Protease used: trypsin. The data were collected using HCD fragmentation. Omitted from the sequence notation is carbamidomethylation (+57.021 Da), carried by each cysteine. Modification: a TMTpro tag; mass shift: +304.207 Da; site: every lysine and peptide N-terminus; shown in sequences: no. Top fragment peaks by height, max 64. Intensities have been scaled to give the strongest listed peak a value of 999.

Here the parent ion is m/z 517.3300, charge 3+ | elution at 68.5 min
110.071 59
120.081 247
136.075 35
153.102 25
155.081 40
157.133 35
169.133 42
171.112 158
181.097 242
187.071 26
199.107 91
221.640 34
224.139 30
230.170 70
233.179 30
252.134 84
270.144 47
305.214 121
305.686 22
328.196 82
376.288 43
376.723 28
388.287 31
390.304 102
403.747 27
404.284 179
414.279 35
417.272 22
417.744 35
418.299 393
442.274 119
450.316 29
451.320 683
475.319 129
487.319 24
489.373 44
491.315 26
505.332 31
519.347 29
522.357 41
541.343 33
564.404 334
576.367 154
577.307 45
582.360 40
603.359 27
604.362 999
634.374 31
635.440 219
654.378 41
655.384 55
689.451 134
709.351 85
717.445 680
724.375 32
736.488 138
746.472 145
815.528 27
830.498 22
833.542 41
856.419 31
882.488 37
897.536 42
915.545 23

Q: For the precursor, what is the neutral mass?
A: First m/z − 1.00728, then × 3: 1548.968 Da.

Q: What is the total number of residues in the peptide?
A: The peptide has 9 residues.

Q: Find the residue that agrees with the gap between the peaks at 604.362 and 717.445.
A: They sit 113.083 apart, and that matches leucine or isoleucine (L/I) (residue mass 113.084).

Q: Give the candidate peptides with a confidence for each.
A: IGELPTALK (0.99)

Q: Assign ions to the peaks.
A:
| m/z | ion |
|---|---|
| 604.36 | b3 |
| 451.32 | y1 |
| 717.45 | b4 |
| 418.30 | b1 |
| 564.40 | y2 |
| 181.10 | internal PT-H2O |
| 635.44 | y3 |
| 171.11 | internal PT-CO |
| 576.37 | a3 |
| 736.49 | y4 |
| 689.45 | a4 |
| 475.32 | b2 |
| 305.21 | tag ion |
| 390.30 | a1 |
| 199.11 | internal PT |
| 252.13 | internal PTA-H2O |
| 270.14 | internal PTA |
| 897.54 | b6-H2O |
| 833.54 | y5 |
| 815.53 | y5-H2O |
| 187.07 | internal GE |
| 915.55 | b6 |
| 417.27 | y5++ |